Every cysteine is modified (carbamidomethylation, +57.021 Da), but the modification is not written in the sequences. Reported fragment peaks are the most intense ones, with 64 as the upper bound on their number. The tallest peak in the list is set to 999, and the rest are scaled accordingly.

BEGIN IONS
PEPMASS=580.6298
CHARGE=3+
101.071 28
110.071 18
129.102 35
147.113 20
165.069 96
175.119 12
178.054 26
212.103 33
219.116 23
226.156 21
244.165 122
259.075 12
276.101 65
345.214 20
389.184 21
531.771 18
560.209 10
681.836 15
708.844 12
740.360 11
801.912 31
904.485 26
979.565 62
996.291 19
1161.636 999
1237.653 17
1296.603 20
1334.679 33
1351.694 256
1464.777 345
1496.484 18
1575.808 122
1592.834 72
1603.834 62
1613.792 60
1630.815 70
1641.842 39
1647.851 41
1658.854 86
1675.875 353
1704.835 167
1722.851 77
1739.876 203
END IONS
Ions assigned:
| m/z | ion |
|---|---|
| 1464.777 | y12 |
| 1351.694 | y11 |
| 1739.876 | prec |
| 244.165 | y2 |
| 1575.808 | y13-NH3 |
| 1592.834 | y13 |
| 276.101 | b2 |
| 979.565 | y8 |
| 129.102 | y1-H2O |
| 212.103 | b2-CH4SO |
| 1334.679 | y11-NH3 |
| 101.071 | imm(Q) |
| 226.156 | y2-H2O |
| 389.184 | b3 |
| 345.214 | y3 |
| 147.113 | y1 |
| 1296.603 | b10 |
| 110.071 | imm(H) |
| 1237.653 | y10 |
| 259.075 | b2-NH3 |
Top candidate: M[Oxidation]QLNEELRHEVTPK (confidence 99%)
PTMs: oxidation on M1
Formula: C73H122N22O25S
Precursor mass error: +0.2 ppm
Matched intensity: 40%
Cleavages seen: 9 of 13
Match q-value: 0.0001
Organism: Escherichia coli
Precursor neutral mass: 1738.868 Da
Order taken from the database: L7-E10

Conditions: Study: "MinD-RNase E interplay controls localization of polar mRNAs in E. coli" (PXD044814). Species sampled: Escherichia coli. Recorded for this sample: strain: chi1488 (minicell-producing); material: minicells (cell poles); extract: anti-GFP pull-down of MS2-GFP-bound RNA, on-bead tryptic digest. The proteins underwent trypsin digestion. Note that the instrument was Q Exactive Plus. Fragment m/z values are singly charged equivalents where a charge could be assigned, and as recorded otherwise.